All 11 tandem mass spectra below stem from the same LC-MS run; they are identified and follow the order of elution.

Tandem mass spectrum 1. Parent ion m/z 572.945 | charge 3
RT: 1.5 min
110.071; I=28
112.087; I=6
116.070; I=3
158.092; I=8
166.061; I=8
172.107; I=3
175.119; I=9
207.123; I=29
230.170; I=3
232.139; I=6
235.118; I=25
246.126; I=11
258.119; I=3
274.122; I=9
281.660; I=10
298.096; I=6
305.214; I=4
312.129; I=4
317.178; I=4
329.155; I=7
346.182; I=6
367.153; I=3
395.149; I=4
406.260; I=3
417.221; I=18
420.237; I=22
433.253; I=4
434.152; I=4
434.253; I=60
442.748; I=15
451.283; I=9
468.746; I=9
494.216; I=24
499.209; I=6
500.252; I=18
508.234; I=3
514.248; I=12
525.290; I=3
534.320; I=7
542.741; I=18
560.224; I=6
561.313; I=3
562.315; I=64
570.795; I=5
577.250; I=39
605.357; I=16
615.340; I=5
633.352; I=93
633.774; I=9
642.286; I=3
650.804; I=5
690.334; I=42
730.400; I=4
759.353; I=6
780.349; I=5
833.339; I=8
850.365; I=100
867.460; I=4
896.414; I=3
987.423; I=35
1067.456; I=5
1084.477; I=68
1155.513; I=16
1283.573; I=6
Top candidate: [TMTpro]-EQAPHC[Carbamidomethyl]IC[Carbamidomethyl]ANGR [0.99]
Peak annotations:
y1 +R 175.119
y2 +G 232.139
y3 +N 346.182
y4 +A 417.221
y5 +C[Carbamidomethyl] 577.250
y6 +I 690.334
y7 +C[Carbamidomethyl] 850.365
y8 +H 987.423
y8++ 494.216
y9 +P 1084.477
y9++ 542.741
y10 +A 1155.513
y11 +Q 1283.573
y11++ 642.286
b1 +[TMTpro]-E 434.253
b2 +Q 562.315
b3 +A 633.352
b4 +P 730.400
b5 +H 867.460
b6++ +C[Carbamidomethyl] 514.248
b7++ +I 570.795
b8++ +C[Carbamidomethyl] 650.804
y1-NH3 158.092
y3-NH3 329.155
y5-NH3 560.224
y7-NH3 833.339
y9-NH3 1067.456
y11-NH3++ 633.774
b3-H2O 615.340
a1 406.260
a2 534.320
a3 605.357
int(PH-CO) 207.123
int(PH) 235.118
int(C[Carbamidomethyl]I-CO) 246.126
int(C[Carbamidomethyl]I) 274.122
int(HC[Carbamidomethyl]) 298.096
int(PHC[Carbamidomethyl]) 395.149
int(C[Carbamidomethyl]IC[Carbamidomethyl]) 434.152
int(PHC[Carbamidomethyl]I) 508.234
imm(H) 110.071
imm(R-NH3) 112.087
cleaved tag 305.214

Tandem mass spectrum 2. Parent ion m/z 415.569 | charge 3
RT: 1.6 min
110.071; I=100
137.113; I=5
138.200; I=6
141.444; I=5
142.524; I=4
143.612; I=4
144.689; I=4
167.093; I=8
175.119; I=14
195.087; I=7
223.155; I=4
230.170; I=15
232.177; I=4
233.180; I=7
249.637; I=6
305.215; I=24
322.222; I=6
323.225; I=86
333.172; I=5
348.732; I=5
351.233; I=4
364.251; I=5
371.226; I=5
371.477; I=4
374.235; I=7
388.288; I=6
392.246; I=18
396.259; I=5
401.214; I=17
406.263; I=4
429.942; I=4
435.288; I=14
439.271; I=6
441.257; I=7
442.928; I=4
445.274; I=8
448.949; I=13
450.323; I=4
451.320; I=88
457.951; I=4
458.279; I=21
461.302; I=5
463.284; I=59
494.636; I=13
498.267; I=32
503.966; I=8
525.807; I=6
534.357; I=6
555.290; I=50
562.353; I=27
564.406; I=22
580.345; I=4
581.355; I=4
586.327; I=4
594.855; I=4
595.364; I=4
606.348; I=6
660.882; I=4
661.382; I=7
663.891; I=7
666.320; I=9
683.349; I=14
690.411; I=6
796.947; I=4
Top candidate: [TMTpro]-SAVQGPPER [0.99]
Peak annotations:
y1 +R 175.119
y3 +PE 401.214
y4 +P 498.267
y4++ 249.637
y5 +G 555.290
y6 +Q 683.349
b1 +[TMTpro]-S 392.246
b2 +A 463.284
b3 +V 562.353
b4 +Q 690.411
y6-NH3 666.320
y6-H2O++ 333.172
b2-H2O 445.274
a1 364.251
a2 435.288
a3 534.357
cleaved tag 305.215

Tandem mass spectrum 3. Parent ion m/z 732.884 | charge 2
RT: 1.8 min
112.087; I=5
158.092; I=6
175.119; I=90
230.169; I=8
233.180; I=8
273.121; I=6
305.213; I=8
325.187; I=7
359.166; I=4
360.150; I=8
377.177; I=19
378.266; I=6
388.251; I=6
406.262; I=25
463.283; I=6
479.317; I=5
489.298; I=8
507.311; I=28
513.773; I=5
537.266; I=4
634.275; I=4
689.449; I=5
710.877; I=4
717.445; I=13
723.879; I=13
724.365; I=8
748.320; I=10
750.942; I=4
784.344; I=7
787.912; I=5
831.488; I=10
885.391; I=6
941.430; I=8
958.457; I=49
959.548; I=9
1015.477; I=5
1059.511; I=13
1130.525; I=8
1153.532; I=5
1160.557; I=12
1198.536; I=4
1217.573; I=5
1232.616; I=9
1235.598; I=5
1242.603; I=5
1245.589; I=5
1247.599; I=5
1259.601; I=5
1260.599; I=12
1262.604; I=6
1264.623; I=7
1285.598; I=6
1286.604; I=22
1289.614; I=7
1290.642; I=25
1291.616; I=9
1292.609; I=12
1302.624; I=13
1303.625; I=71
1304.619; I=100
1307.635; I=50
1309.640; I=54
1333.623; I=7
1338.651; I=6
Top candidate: [TMTpro]-TTPLNQESDR [0.99]
Peak annotations:
y1 +R 175.119
y3 +SD 377.177
y5 +QE 634.275
y6 +N 748.320
y8 +PL 958.457
y9 +T 1059.511
b1 +[TMTpro]-T 406.262
b2 +T 507.311
b4 +PL 717.445
b5 +N 831.488
b6 +Q 959.548
b9 +ESD 1290.642
y1-NH3 158.092
y2-NH3 273.121
y3-H2O 359.166
y3-NH3 360.150
y8-NH3 941.430
b2-H2O 489.298
a1 378.266
a2 479.317
a4 689.449
parent-H2O++ 723.879
parent-NH3++ 724.365
int(PLN) 325.187
imm(R-NH3) 112.087
cleaved tag 305.213

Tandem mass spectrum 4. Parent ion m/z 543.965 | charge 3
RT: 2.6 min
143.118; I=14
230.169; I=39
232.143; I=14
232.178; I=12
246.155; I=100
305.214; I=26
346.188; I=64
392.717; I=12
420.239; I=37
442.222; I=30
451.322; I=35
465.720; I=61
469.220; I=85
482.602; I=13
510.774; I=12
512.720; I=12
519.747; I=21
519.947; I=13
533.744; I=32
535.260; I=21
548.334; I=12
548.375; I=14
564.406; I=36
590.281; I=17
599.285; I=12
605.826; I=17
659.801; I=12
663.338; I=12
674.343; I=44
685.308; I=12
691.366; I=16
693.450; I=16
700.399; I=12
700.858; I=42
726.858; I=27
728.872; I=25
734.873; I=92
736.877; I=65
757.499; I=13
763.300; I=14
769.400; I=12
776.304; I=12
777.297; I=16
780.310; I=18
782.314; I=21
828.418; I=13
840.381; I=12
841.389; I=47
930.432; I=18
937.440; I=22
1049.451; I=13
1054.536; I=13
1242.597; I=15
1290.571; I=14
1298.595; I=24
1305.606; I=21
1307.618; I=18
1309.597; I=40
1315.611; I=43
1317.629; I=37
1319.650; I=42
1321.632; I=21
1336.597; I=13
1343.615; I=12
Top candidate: [TMTpro]-DRDMDELK[TMTpro] [0.99]
Peak annotations:
y1 +K[TMTpro] 451.322
y2 +L 564.406
y3 +E 693.450
y6 +DMD 1054.536
y7++ +R 605.826
b1 +[TMTpro]-D 420.239
b3 +RD 691.366
b3++ 346.188
b5 +MD 937.440
b5++ 469.220
b6++ +E 533.744
b7++ +L 590.281
b3-NH3 674.343
b6-NH3 1049.451
cleaved tag 305.214

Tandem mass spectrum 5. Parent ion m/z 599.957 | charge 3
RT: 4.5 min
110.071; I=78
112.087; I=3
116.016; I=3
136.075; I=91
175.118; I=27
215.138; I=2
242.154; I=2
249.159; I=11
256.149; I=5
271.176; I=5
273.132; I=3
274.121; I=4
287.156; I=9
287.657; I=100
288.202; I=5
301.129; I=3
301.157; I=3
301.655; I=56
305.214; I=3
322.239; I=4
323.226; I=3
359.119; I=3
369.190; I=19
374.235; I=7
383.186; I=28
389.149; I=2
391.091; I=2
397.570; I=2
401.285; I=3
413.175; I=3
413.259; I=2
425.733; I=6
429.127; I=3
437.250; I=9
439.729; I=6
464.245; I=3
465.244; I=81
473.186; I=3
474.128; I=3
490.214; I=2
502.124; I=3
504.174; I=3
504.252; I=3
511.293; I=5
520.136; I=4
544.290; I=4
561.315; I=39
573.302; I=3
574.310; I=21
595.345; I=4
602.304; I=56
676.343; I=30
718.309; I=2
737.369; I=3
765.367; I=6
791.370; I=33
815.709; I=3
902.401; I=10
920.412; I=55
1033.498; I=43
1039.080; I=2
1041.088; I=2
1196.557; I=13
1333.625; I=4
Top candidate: [TMTpro]-C[Carbamidomethyl]HYIEDDC[Carbamidomethyl]LLR [0.99]
Peak annotations:
y1 +R 175.118
y2 +L 288.202
y3 +L 401.285
y4 +C[Carbamidomethyl] 561.315
y5 +D 676.343
y6 +D 791.370
y7 +E 920.412
y8 +I 1033.498
y9 +Y 1196.557
y10 +H 1333.625
b1 +[TMTpro]-C[Carbamidomethyl] 465.244
b2 +H 602.304
b2++ 301.655
b3 +Y 765.367
b3++ 383.186
b4++ +I 439.729
b5++ +E 504.252
y2-NH3 271.176
y4-NH3 544.290
y7-H2O 902.401
a1 437.250
a2 574.310
a3 737.369
int(HY-CO) 273.132
int(C[Carbamidomethyl]L) 274.121
int(HY) 301.129
int(DC[Carbamidomethyl]L) 389.149
int(DDC[Carbamidomethyl]) 391.091
int(IEDD) 473.186
int(DDC[Carbamidomethyl]L) 504.174
int(EDDC[Carbamidomethyl]) 520.136
imm(H) 110.071
imm(R-NH3) 112.087
imm(Y) 136.075
cleaved tag 305.214

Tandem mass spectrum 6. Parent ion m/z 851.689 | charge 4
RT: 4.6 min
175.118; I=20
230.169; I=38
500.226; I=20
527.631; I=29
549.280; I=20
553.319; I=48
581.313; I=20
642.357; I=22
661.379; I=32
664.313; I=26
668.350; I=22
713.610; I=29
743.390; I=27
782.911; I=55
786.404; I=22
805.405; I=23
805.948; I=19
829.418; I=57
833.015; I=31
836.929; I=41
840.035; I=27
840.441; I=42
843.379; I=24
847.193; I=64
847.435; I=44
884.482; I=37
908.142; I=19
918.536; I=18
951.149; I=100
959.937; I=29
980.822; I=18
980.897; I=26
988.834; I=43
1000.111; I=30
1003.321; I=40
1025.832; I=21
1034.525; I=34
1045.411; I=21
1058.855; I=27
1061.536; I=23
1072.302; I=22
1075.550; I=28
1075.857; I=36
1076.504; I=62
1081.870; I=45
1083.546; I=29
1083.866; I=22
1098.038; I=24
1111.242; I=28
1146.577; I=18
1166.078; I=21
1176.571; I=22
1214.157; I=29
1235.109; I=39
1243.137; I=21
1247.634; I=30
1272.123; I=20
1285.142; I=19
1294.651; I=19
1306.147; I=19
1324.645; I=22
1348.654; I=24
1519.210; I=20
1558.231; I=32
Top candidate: [TMTpro]-EDDSIRPFK[TMTpro]VETSDEEIHDLHQR [0.99]
Peak annotations:
y1 +R 175.118
y4 +LHQ 553.319
y5 +D 668.350
y6 +H 805.405
y9 +EEI 1176.571
y18+++ 847.435
b2 +[TMTpro]-ED 549.280
b3 +D 664.313
b11+++ 642.357
b14+++ +TSD 743.390
b15+++ +E 786.404
b16+++ +E 829.418
b19+++ +IHD 951.149
b20+++ +L 988.834
b21+++ +H 1034.525
y15-H2O++ 1061.536
b8-NH3 1247.634
b16-NH3++ 1235.109
parent-H2O++++ 847.193

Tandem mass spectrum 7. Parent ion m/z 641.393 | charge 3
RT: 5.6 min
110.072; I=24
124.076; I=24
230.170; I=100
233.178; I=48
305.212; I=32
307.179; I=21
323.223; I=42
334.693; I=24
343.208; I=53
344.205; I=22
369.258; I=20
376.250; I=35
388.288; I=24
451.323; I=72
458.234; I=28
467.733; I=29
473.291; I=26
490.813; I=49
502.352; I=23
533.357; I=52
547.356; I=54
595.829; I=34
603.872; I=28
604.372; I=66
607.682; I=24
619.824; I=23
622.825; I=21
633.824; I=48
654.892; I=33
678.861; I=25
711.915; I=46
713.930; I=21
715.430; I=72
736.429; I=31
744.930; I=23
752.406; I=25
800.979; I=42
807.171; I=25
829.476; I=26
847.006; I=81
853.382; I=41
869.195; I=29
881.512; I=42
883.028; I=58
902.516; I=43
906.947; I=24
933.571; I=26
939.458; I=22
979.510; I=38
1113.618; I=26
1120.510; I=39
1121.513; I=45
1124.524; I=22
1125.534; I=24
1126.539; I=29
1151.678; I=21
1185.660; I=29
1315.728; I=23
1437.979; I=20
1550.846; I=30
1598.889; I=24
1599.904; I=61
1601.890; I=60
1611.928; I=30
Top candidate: [TMTpro]-K[TMTpro]WGINTYK[TMTpro] [0.99]
Peak annotations:
y1 +K[TMTpro] 451.323
y3 +TY 715.430
y4 +N 829.476
y7 +WGI 1185.660
b1++ +[TMTpro]-K[TMTpro] 369.258
b3++ +WG 490.813
b4++ +I 547.356
b5++ +N 604.372
b6++ +T 654.892
b7++ +Y 736.429
cleaved tag 305.212

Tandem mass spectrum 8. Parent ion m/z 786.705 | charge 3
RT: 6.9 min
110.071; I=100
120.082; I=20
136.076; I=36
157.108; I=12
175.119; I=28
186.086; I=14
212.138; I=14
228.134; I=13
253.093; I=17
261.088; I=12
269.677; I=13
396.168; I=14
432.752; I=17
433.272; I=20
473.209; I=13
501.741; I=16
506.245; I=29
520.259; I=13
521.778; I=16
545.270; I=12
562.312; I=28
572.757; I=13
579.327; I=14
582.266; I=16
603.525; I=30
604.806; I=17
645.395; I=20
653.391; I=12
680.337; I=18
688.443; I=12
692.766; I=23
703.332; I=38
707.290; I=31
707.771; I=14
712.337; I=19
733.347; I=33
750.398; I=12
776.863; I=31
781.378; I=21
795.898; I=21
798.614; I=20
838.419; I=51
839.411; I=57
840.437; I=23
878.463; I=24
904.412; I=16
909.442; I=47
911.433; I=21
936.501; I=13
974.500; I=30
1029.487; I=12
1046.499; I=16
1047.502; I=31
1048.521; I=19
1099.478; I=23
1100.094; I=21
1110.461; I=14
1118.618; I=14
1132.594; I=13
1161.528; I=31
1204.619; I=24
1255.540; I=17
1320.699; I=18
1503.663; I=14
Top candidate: [TMTpro]-QEFEVMEDHAGTYGLGDR [0.99]
Peak annotations:
y1 +R 175.119
y6 680.337
y7 +T 781.378
y9 +AG 909.442
y10 +H 1046.499
y11 +D 1161.528
b1 +[TMTpro]-Q 433.272
b2 +E 562.312
b4 +FE 838.419
y1-H2O 157.108
y10-NH3 1029.487
y11-NH3++ 572.757
b10-NH3 1503.663
int(GLG) 228.134
imm(H) 110.071
imm(F) 120.082
imm(Y) 136.076

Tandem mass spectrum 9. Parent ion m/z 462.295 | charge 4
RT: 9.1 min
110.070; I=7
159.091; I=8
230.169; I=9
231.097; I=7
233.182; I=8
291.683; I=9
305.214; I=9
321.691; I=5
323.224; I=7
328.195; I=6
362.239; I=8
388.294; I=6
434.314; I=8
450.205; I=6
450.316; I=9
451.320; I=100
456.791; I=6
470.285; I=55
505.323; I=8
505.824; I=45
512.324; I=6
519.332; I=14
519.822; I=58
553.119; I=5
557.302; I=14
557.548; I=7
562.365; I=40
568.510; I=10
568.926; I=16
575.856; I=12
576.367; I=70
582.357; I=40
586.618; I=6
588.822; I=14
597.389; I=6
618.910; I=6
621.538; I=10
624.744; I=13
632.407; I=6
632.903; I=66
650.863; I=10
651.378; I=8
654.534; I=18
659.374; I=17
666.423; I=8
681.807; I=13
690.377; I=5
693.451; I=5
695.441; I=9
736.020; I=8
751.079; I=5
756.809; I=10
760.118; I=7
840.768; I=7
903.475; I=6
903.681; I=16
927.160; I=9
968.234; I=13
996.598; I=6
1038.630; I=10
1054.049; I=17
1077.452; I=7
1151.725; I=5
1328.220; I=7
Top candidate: [TMTpro]-GRPGPIGVLLMK[TMTpro] [0.95]
Peak annotations:
y1 +K[TMTpro] 451.320
y2 +M 582.357
y2++ 291.683
y3 +L 695.441
b1 +[TMTpro]-G 362.239
b7++ 470.285
b8 +V 1038.630
b8++ 519.822
b9 +L 1151.725
b9++ 576.367
b10++ +L 632.903
b3-H2O 597.389
b4-NH3++ 328.195
cleaved tag 305.214

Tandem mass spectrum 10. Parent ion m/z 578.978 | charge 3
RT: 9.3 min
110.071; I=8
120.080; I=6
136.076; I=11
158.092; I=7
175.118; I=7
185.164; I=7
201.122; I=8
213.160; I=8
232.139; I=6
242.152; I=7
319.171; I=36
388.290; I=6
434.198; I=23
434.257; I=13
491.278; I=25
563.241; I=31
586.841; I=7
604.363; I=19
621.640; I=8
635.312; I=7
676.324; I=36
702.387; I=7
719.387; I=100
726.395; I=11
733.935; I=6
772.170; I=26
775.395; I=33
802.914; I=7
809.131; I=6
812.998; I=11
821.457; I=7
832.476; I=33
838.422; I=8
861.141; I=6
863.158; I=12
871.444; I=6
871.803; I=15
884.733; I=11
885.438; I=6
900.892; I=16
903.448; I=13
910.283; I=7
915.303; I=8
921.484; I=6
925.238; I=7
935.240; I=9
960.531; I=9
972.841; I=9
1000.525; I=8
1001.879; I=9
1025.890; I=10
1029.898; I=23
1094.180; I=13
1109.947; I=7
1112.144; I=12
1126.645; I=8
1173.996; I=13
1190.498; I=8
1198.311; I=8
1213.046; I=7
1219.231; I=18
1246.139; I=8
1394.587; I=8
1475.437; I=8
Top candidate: [TMTpro]-EGLDLQVLEDSGR [0.99]
Peak annotations:
y1 +R 175.118
y2 +G 232.139
y3 +S 319.171
y4 +D 434.198
y5 +E 563.241
y6 +L 676.324
y7 +V 775.395
y8 +Q 903.448
b1 +[TMTpro]-E 434.257
b2 +G 491.278
b3 +L 604.363
b4 +D 719.387
b5 +L 832.476
b6 +Q 960.531
y1-NH3 158.092
y8-H2O 885.438
int(VL-CO) 185.164
int(VL) 213.160

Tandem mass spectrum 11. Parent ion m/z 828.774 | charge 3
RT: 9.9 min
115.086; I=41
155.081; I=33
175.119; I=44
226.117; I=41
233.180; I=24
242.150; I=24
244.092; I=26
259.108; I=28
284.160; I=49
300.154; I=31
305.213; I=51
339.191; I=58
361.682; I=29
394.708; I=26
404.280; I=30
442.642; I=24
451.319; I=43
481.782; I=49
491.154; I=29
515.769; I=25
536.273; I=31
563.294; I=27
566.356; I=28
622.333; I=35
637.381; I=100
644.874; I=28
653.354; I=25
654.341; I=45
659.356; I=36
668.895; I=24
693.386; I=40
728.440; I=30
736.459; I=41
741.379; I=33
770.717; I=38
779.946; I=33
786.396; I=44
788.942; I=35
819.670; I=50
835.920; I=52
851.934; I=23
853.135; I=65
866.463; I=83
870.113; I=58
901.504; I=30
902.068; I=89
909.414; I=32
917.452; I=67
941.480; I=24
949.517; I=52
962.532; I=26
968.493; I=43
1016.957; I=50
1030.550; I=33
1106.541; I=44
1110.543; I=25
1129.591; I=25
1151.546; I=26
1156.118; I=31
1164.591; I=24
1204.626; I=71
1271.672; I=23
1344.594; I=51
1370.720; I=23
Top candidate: [TMTpro]-EEPQELLQSQDFVGEK[TMTpro] [0.90]
Peak annotations:
y1 +K[TMTpro] 451.319
y3 +GE 637.381
y4 +V 736.459
b2 +[TMTpro]-EE 563.294
b5 +PQE 917.452
b6 +L 1030.550
b8 +LQ 1271.672
cleaved tag 305.213

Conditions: Origin (species): Homo sapiens. Conditions of this sample: run type: fraction series; material: spinal cord tissue; extract: high-pH reversed-phase peptide fraction; fraction: 49. Proteolytic enzyme: trypsin. The measurements used Orbitrap Astral as the mass spectrometer and HCD for fragmentation.